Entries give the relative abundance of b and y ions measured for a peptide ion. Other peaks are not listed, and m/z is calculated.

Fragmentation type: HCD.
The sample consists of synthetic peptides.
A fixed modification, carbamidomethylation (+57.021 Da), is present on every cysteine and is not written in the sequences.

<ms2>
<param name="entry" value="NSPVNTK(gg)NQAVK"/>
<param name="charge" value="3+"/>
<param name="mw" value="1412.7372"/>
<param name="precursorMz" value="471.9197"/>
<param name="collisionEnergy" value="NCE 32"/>
<mz_array>147.113 202.082 246.181 317.218 445.277 451.756 508.778 558.312 559.320 606.838 801.458 902.505 1016.548 1115.617</mz_array>
<intensity_array>83 54 31 23 14 28 20 13 86 100 28 30 70 24</intensity_array>
<label>"y1" "b2" "y2" "y3" "y4" "y7^2+" "y8^2+" "y9^2+" "y5" "y10^2+" "y6" "y7" "y8" "y9"</label>
</ms2>

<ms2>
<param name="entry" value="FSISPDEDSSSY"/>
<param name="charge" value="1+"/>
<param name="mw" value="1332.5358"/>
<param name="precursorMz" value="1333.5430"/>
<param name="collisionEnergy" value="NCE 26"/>
<mz_array>435.224 647.304 687.247 776.346 891.373 899.326 978.405 986.359 1065.437 1099.443 1152.469 1186.475</mz_array>
<intensity_array>5 3 2 8 11 100 7 49 6 9 7 2</intensity_array>
<label>"b4" "b6" "y6" "b7" "b8" "y8" "b9" "y9" "b10" "y10" "b11" "y11"</label>
</ms2>

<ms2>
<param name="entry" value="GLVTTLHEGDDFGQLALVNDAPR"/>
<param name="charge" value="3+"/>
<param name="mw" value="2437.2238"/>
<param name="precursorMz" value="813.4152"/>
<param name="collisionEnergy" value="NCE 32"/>
<mz_array>171.113 175.119 270.181 272.172 343.209 371.229 458.236 472.277 569.772 572.279 585.361 643.307 671.347 671.817 722.420 735.847 784.431 792.389 827.907 851.462 855.468 908.484 927.442 968.552 1023.511 1085.032 1096.611 1138.537 1153.632 1285.606 1342.627 1470.686 1583.770 1654.807</mz_array>
<intensity_array>15 7 11 22 40 5 10 1 4 54 2 5 80 5 6 13 80 10 3 6 100 2 2 33 5 2 2 20 5 11 15 18 2 2</intensity_array>
<label>"b2" "y1" "b3" "y2" "y3" "b4" "y4" "b5" "b11^2+" "y5" "b6" "b12^2+" "y6" "b13^2+" "b7" "b14^2+" "y7" "b15^2+" "b16^2+" "b8" "y8" "b9" "y17^2+" "y9" "b10" "y20^2+" "y10" "b11" "y11" "b12" "b13" "b14" "b15" "b16"</label>
</ms2>

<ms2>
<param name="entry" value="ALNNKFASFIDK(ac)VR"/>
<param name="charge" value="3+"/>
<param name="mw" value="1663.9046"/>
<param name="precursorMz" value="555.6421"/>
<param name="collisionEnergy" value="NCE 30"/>
<mz_array>175.119 185.128 274.187 280.164 299.171 336.706 410.240 444.293 541.309 559.320 626.856 672.404 683.878 688.378 740.899 759.415 819.472 846.447 906.504 977.541 993.515 1106.599 1124.610</mz_array>
<intensity_array>9 12 6 2 2 9 3 21 3 100 6 52 4 6 18 7 14 13 15 12 13 2 13</intensity_array>
<label>"y1" "b2" "y2" "y4^2+" "b3" "y5^2+" "y6^2+" "y3" "b5" "y4" "y10^2+" "y5" "y11^2+" "b6" "y12^2+" "b7" "y6" "b8" "y7" "y8" "b9" "b10" "y9"</label>
</ms2>

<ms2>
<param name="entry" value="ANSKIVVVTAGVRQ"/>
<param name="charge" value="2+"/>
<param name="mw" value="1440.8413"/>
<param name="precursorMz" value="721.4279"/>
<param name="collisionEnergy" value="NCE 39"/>
<mz_array>147.076 186.087 273.119 303.178 401.214 402.246 459.267 514.298 530.305 585.372 613.367 631.352 712.435 730.421 829.489 928.557 1041.641 1169.736 1256.769</mz_array>
<intensity_array>13 22 13 4 4 2 7 25 9 2 7 25 3 36 58 100 60 6 4</intensity_array>
<label>"y1" "b2" "b3" "y2" "b4" "y3" "y4" "b5" "y5" "y11^2+" "b6" "y6" "b7" "y7" "y8" "y9" "y10" "y11" "y12"</label>
</ms2>

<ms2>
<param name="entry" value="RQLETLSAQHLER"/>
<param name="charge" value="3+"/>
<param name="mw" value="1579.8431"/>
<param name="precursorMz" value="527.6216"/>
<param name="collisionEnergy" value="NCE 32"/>
<mz_array>175.119 264.150 277.656 285.167 304.162 314.674 341.685 371.216 377.204 398.251 414.732 417.246 420.720 450.251 477.262 527.294 527.786 554.305 582.810 628.341 639.352 682.363 703.873 712.878 741.425 753.400 828.457 840.432 899.495 953.516 1027.553 1054.564</mz_array>
<intensity_array>25 4 39 5 19 11 5 2 18 12 10 54 32 2 7 61 15 100 16 95 5 52 8 3 42 41 29 73 28 8 30 3</intensity_array>
<label>"y1" "b4^2+" "y4^2+" "b2" "y2" "b5^2+" "y5^2+" "b6^2+" "y6^2+" "b3" "b7^2+" "y3" "y7^2+" "b8^2+" "y8^2+" "b4" "y9^2+" "y4" "b10^2+" "b5" "b11^2+" "y5" "b12^2+" "y12^2+" "b6" "y6" "b7" "y7" "b8" "y8" "b9" "y9"</label>
</ms2>

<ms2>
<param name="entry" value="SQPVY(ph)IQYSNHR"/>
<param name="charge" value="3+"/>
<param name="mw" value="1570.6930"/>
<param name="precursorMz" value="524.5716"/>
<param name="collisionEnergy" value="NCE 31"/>
<mz_array>175.119 216.098 257.130 312.178 338.662 402.691 426.221 459.233 513.253 580.748 630.282 655.249 676.316 678.808 804.375 917.459 1160.488 1259.557</mz_array>
<intensity_array>13 44 1 6 2 2 10 2 30 15 14 2 37 100 29 18 21 4</intensity_array>
<label>"y1" "b2" "y4^2+" "y2" "y5^2+" "y6^2+" "y3" "y7^2+" "y4" "y8^2+" "y9^2+" "b5" "y5" "y10^2+" "y6" "y7" "y8" "y9"</label>
</ms2>

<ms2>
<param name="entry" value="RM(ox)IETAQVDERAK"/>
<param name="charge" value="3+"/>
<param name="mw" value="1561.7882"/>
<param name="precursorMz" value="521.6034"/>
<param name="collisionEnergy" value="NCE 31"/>
<mz_array>147.113 187.629 218.150 252.150 273.639 304.144 309.664 324.163 359.198 359.681 374.251 417.228 423.227 423.711 458.746 473.245 503.294 509.270 546.270 618.321 647.318 673.330 708.849 717.389 718.355 845.448 846.414 916.485 945.482 1017.532 1060.509</mz_array>
<intensity_array>8 3 2 14 7 3 10 17 26 14 7 14 17 11 9 2 48 5 34 100 53 4 5 77 73 31 41 4 1 2 3</intensity_array>
<label>"y1" "y3^2+" "y2" "y4^2+" "b4^2+" "b2" "y5^2+" "b5^2+" "y6^2+" "b6^2+" "y3" "b3" "y7^2+" "b7^2+" "y8^2+" "b8^2+" "y4" "y9^2+" "b4" "y5" "b5" "b11^2+" "b12^2+" "y6" "b6" "y7" "b7" "y8" "b8" "y9" "b9"</label>
</ms2>

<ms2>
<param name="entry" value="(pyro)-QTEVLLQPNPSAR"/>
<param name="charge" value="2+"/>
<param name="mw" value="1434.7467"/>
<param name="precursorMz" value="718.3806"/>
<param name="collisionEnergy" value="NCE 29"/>
<mz_array>175.119 213.087 342.130 385.201 430.241 441.198 544.284 554.282 641.337 667.366 769.395 882.479 995.563</mz_array>
<intensity_array>3 2 18 1 8 73 2 40 100 6 40 31 13</intensity_array>
<label>"y1" "b2" "b3" "y7^2+" "y4" "b4" "y5" "b5" "y6" "b6" "y7" "y8" "y9"</label>
</ms2>

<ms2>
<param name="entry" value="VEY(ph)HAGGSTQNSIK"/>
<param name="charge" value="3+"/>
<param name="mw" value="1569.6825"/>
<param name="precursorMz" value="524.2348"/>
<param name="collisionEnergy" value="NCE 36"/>
<mz_array>147.113 229.118 260.197 305.107 340.626 347.229 369.136 397.647 441.163 446.230 461.272 472.148 550.278 555.716 589.330 609.207 612.738 671.793 680.244 690.378 736.314 737.265 777.410 794.287 834.432 881.319 891.453 962.490 1099.549 1110.425</mz_array>
<intensity_array>79 20 26 35 3 33 6 4 6 8 39 18 64 3 26 28 2 59 9 30 57 8 17 16 33 3 100 75 6 3</intensity_array>
<label>"y1" "b2" "y2" "b4^2+" "b5^2+" "y3" "b6^2+" "b7^2+" "b8^2+" "y9^2+" "y4" "b3" "y11^2+" "b10^2+" "y5" "b4" "b11^2+" "y12^2+" "b5" "y6" "y13^2+" "b6" "y7" "b7" "y8" "b8" "y9" "y10" "y11" "b10"</label>
</ms2>

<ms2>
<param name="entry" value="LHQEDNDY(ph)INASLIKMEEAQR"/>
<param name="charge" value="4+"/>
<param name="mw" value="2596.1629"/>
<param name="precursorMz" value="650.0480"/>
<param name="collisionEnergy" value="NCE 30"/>
<mz_array>175.119 251.150 303.178 312.143 374.215 379.209 426.678 446.221 501.605 502.763 503.257 508.251 548.193 559.305 602.821 620.957 623.278 632.300 638.340 661.756 695.361 697.275 737.321 751.903 763.340 852.348 873.418 891.435 930.932 1004.519 1095.378 1117.603 1204.635 1208.462</mz_array>
<intensity_array>4 10 2 1 6 6 5 10 1 11 13 5 15 12 42 2 10 14 40 2 100 5 8 37 25 28 11 21 4 10 32 3 2 6</intensity_array>
<label>"y1" "b2" "y2" "b5^2+" "y3" "b3" "b7^2+" "y7^2+" "y13^3+" "y8^2+" "y4" "b4" "b8^2+" "y9^2+" "y10^2+" "y15^3+" "b5" "y5" "y11^2+" "b10^2+" "y12^2+" "b11^2+" "b6" "y13^2+" "y6" "b7" "y14^2+" "y7" "y15^2+" "y8" "b8" "y9" "y10" "b9"</label>
</ms2>

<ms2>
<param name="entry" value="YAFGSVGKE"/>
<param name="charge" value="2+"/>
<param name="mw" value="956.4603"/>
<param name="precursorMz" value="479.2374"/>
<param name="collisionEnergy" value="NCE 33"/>
<mz_array>148.060 235.108 276.155 333.177 362.187 382.176 432.245 519.277 576.299 723.367 794.404</mz_array>
<intensity_array>9 90 38 91 5 2 30 32 91 100 43</intensity_array>
<label>"y1" "b2" "y2" "y3" "y7^2+" "b3" "y4" "y5" "y6" "y7" "y8"</label>
</ms2>

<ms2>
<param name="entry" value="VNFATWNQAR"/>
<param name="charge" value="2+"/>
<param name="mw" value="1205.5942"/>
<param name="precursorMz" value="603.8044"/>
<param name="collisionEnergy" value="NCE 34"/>
<mz_array>175.119 214.119 246.156 361.187 374.215 388.196 488.258 674.337 775.385 846.422 993.490 1107.533</mz_array>
<intensity_array>16 87 9 21 8 2 36 53 100 76 74 15</intensity_array>
<label>"y1" "b2" "y2" "b3" "y3" "y6^2+" "y4" "y5" "y6" "y7" "y8" "y9"</label>
</ms2>

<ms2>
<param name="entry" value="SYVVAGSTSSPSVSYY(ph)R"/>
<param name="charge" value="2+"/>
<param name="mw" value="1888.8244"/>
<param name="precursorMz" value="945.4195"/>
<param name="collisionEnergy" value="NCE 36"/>
<mz_array>175.119 251.103 350.171 449.239 581.212 668.244 767.312 854.344 951.397 1038.429 1125.461 1226.509 1313.541 1370.562 1441.599</mz_array>
<intensity_array>21 100 58 4 5 20 4 10 67 23 31 19 14 29 19</intensity_array>
<label>"y1" "b2" "b3" "b4" "y3" "y4" "y5" "y6" "y7" "y8" "y9" "y10" "y11" "y12" "y13"</label>
</ms2>